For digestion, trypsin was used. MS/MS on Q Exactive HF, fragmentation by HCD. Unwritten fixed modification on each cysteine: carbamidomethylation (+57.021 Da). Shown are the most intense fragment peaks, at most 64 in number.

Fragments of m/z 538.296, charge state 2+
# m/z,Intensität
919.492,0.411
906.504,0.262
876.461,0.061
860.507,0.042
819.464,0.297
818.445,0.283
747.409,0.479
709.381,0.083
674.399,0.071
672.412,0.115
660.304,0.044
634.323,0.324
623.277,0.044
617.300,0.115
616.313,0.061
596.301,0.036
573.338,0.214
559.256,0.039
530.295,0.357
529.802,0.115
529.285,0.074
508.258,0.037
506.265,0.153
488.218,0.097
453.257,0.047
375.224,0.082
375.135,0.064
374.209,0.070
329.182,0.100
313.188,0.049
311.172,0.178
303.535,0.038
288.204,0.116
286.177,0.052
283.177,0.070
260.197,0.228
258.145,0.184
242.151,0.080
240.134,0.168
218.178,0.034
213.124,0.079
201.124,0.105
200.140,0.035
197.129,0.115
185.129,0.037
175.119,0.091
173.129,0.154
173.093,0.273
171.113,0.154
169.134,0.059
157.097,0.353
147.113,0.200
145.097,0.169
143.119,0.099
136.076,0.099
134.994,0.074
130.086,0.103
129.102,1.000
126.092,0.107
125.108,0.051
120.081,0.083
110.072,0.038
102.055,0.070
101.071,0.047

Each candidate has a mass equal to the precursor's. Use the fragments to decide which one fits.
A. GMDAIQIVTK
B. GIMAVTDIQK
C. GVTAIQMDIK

Choose C, GVTAIQMDIK.

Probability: 0.99
What each peak is:
129.102: a2
747.409: y6
919.492: y8
157.097: b2
634.323: y5
818.445: y7
173.093: internal-TA
260.197: y2
147.113: y1
258.145: b3
311.172: b4-H2O
145.097: internal-TA-CO
240.134: b3-H2O
173.129: internal-VT-CO
506.265: y4
617.300: y5-NH3
201.124: internal-VT
130.086: y1-NH3
329.182: b4
488.218: internal-IQMD
375.224: y3
242.151: internal-IQ
529.285: precursor-H2O++
374.209: y6++
375.135: internal-QMD
616.313: y5-H2O
286.177: internal-TAI
313.188: internal-AIQ
101.071: imm Q
185.129: internal-AI